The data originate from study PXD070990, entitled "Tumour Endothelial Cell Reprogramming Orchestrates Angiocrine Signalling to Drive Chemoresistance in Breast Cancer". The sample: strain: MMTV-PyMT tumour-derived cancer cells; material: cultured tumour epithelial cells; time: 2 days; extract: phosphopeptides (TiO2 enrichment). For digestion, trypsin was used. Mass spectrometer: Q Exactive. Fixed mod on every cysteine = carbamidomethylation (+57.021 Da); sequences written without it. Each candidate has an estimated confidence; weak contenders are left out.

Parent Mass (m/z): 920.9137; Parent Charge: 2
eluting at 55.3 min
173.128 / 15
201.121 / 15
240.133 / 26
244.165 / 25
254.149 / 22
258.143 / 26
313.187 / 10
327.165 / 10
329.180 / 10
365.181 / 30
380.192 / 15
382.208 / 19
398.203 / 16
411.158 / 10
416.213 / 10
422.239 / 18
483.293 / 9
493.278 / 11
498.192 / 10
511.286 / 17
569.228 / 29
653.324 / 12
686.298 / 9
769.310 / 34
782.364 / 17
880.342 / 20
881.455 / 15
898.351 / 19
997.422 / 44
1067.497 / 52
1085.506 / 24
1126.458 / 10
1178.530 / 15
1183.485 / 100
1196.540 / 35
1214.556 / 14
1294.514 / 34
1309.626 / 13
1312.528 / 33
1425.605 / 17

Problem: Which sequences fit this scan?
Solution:
- ASLGSLEGEVEAEASS[Phospho]PK: 98%

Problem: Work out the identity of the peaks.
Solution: {"173.128": "SL-CO internal", "201.121": "SL internal", "240.133": "SLG-H2O internal", "244.165": "y2", "254.149": "b3-H2O", "258.143": "SLG internal", "313.187": "y3-H3PO4", "329.180": "b4", "398.203": "b5-H2O", "411.158": "y3", "416.213": "b5", "498.192": "y4", "511.286": "b6-H2O", "569.228": "y5", "769.310": "y7", "880.342": "y8-H2O", "898.351": "y8", "997.422": "y9", "1085.506": "y11-H3PO4", "1126.458": "y10", "1183.485": "y11", "1214.556": "y12-H3PO4", "1294.514": "y12-H2O", "1312.528": "y12", "1425.605": "y13"}

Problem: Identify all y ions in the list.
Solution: y2, y3, y4, y5, y7, y8, y9, y10, y11, y12 and y13.

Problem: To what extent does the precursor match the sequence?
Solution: By calculation the m/z is 920.9142, which means an error of -0.6 ppm.

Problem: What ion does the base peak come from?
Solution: m/z 1183.485: y11, the last 11 residues (GEVEAEASSPK), charge 1+.

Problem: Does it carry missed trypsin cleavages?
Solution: It has none.